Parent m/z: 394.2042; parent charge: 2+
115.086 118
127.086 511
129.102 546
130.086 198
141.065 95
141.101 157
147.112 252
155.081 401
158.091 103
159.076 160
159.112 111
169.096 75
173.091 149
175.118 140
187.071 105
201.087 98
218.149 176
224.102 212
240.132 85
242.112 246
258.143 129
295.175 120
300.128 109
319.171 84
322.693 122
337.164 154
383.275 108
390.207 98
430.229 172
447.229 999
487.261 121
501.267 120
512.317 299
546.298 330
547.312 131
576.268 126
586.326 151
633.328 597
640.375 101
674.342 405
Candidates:
1. GPSVGASGR | 99%
PTMs: none
Precursor mass error: -5.8 ppm
Backbone bonds with an ion: 6 of 8
Source protein: RNA-binding protein 6 (RBM6, P78332)
Protein's organism: Homo sapiens
Residues whose order the peaks leave open: G1-P2, S7-G8
Fragment assignments: 127.09 [a2]; 141.07 [internal AS-H2O]; 155.08 [b2]; 158.09 [y1-NH3]; 159.08 [internal AS]; 175.12 [y1]; 224.10 [b3-H2O]; 242.11 [b3]; 319.17 [y3]; 390.21 [y4]; 447.23 [y5]; 546.30 [y6]; 633.33 [y7]

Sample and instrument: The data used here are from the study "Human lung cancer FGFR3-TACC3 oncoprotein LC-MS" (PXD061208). The origin of the sample is Homo sapiens. The sample: strain: A549; material: cell lysate immunoprecipitate; extract: anti-FLAG immunoprecipitation. Digestion: trypsin. Instrument = Orbitrap Exploris 480; fragmentation = HCD.